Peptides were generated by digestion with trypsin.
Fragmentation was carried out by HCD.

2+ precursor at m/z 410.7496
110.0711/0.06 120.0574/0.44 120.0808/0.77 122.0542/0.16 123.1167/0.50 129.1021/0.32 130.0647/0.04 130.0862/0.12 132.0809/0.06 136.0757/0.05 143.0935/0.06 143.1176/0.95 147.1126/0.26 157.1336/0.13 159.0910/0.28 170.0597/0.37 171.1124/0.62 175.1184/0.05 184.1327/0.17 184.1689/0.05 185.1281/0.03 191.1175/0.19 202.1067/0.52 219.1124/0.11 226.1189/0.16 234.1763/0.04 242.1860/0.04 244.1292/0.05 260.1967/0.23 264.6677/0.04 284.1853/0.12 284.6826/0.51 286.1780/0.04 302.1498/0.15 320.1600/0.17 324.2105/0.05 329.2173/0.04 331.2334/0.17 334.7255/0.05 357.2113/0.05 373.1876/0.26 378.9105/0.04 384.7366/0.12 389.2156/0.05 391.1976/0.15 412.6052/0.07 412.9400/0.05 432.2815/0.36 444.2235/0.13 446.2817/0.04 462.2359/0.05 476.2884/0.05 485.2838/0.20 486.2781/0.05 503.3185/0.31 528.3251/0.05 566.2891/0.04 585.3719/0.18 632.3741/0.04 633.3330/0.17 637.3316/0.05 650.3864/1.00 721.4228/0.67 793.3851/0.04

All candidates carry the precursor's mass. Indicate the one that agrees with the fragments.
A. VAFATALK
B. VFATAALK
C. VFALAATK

Answer: A, VAFATALK. Counting the matched b and y ions gives 9 for A, 5 for B and 3 for C.

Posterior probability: 99%
Identified fragments:
y1	147.1126
y2	260.1967
y3	331.2334
y4	432.2815
y5	503.3185
y6	650.3864
y7	721.4228
b2	171.1124
b4	389.2156
y1-18	129.1021
y1-17	130.0862
y2-18	242.1860
y6-18	632.3741
a2	143.1176
AL-28 internal	157.1336
AL internal	185.1281
AF-28 internal	191.1175
AF internal	219.1124
ATA-18 internal	226.1189
ATA internal	244.1292
TAL internal	286.1780
FAT-18 internal	302.1498
FAT internal	320.1600
ATAL internal	357.2113
AFAT internal	391.1976
imm(F)	120.0808